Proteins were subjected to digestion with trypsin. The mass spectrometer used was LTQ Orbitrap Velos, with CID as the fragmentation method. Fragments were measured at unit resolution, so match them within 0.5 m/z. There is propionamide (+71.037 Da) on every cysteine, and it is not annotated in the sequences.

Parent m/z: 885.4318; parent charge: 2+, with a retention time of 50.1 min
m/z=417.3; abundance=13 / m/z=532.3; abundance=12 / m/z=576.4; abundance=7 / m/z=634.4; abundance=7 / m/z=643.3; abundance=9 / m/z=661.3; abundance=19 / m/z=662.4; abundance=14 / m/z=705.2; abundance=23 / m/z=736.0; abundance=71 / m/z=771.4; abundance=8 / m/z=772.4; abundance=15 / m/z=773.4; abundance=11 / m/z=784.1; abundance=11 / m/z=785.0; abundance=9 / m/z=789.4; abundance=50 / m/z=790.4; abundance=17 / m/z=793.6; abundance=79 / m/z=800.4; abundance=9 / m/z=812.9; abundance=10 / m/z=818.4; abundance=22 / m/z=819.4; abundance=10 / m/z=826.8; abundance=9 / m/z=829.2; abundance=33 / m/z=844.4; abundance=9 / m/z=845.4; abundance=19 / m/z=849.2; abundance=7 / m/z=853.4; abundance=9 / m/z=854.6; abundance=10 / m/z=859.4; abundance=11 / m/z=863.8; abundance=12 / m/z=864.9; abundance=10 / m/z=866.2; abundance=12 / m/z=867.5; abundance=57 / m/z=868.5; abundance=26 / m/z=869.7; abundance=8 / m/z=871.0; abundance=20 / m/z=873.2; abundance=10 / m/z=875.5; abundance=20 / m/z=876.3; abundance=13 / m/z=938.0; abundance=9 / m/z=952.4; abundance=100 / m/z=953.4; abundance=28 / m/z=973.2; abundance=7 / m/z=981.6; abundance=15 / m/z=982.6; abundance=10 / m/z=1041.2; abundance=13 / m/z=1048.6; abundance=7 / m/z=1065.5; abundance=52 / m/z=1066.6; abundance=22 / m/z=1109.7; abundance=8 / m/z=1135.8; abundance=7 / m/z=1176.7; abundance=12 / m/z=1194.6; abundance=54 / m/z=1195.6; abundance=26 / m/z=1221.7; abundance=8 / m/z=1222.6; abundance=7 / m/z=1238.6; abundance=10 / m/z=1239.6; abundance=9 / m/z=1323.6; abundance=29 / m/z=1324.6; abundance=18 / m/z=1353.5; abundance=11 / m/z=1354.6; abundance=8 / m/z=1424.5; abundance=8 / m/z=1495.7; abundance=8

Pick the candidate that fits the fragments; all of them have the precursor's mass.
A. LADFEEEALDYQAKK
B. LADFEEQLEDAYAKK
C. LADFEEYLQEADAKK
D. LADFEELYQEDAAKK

Answer: D
Number of matched b and y ions: 11 for A, 12 for B, 18 for C and 21 for D.

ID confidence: high, 99%
Peaks accounted for: 417.3 y4, 532.3 y5, 661.3 y6, 789.4 y7, 952.4 y8, 1065.5 y9, 1194.6 y10, 1323.6 y11, 736.0 y12++, 793.6 y13++, 829.2 y14++, 576.4 b5, 705.2 b6, 818.4 b7, 981.6 b8, 1238.6 b10, 1353.5 b11, 1424.5 b12, 1495.7 b13, 643.3 y6-H2O, 771.4 y7-H2O, 1048.6 y9-NH3, 800.4 b7-H2O, 790.4 y7 isotope, 819.4 b7 isotope, 953.4 y8 isotope, 982.6 b8 isotope, 1066.6 y9 isotope, 1195.6 y10 isotope, 1239.6 b10 isotope, 1324.6 y11 isotope, 1354.6 b11 isotope